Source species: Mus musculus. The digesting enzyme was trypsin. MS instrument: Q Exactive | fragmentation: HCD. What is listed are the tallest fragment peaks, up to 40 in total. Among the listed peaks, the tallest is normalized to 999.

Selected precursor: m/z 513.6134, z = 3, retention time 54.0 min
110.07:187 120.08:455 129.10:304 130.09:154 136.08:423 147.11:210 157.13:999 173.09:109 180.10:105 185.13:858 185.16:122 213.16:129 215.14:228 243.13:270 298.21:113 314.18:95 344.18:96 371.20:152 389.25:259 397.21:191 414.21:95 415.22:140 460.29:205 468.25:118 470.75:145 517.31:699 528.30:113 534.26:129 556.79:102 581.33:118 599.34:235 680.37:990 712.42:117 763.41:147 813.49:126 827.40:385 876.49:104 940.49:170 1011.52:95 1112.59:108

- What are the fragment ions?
  147.11 = y(1) +K, 389.25 = y(2) +K(gg), 460.29 = y(3) +A, 517.31 = y(4) +G, 680.37 = y(5) +Y, 827.40 = y(6) +M(ox), 414.21 = y(6)^2+, 940.49 = y(7) +L, 470.75 = y(7)^2+, 1011.52 = y(8) +A, 1112.59 = y(9) +T, 556.79 = y(9)^2+, 185.13 = b(2) +LA, 298.21 = b(3) +L, 528.30 = b(5) +ET, 599.34 = b(6) +A, 712.42 = b(7) +L, 129.10 = y(1)-H2O, 130.09 = y(1)-NH3, 763.41 = y(6)-CH4SO, 876.49 = y(7)-CH4SO, 581.33 = b(6)-H2O, 157.13 = a(2), 173.09 = int. TA, 215.14 = int. LE-CO, 243.13 = int. LE, 344.18 = int. LET, 371.20 = int. GAK(gg), 415.22 = int. ALET, 534.26 = int. YGAK(gg), 136.08 = immonium Y

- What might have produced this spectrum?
  LALETALM(ox)YGAK(gg)K
Estimated confidence: confident

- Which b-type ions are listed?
  b2, b3, b5, b6 and b7.